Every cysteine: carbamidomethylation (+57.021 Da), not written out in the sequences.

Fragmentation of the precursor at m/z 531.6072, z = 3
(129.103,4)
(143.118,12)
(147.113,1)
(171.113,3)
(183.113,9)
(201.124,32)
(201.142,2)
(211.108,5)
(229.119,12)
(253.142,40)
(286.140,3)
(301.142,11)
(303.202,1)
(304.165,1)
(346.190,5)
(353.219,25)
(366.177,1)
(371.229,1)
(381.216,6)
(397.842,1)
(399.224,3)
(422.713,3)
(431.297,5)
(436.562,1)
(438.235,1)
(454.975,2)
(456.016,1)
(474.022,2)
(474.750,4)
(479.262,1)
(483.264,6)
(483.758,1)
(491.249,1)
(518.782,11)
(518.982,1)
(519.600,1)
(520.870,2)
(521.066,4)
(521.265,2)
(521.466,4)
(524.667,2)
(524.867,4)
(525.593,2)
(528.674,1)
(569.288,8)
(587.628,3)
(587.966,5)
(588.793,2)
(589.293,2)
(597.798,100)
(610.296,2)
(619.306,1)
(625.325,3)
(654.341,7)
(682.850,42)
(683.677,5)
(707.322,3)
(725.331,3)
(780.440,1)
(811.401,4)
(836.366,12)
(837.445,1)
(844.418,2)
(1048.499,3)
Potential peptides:
1. EVGIGGDQGPHDKGVK (0.99)
Modified residues: none
Elemental formula: C67H109N21O24
Intensity explained: 59%
Source protein: DNA-binding protein RFX5 (RFX5, P48382)
Location: 416-431
Organism: Homo sapiens
Observed mass: 1591.800 Da
Residues whose order the peaks leave open: E1-V2, G6-D7, Q8-G9, P10-D12, G14-V15
Ions assigned: 147.113 y1, 303.202 y3, 431.297 y4, 780.440 y7, 483.264 y9++, 569.288 y11++, 597.798 y12++, 654.341 y13++, 436.562 y13+++, 682.850 y14++, 229.119 b2, 286.140 b3, 399.224 b4, 129.103 y1-H2O, 474.750 y9-NH3++, 588.793 y12-H2O++, 211.108 b2-H2O, 381.216 b4-H2O, 438.235 b5-H2O, 201.124 a2, 371.229 a4, 143.118 internal GI-CO, 171.113 internal GI, 589.293 y12-H2O++ iso1

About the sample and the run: The sample is from Homo sapiens. Protease used: trypsin. Fragmentation type: HCD.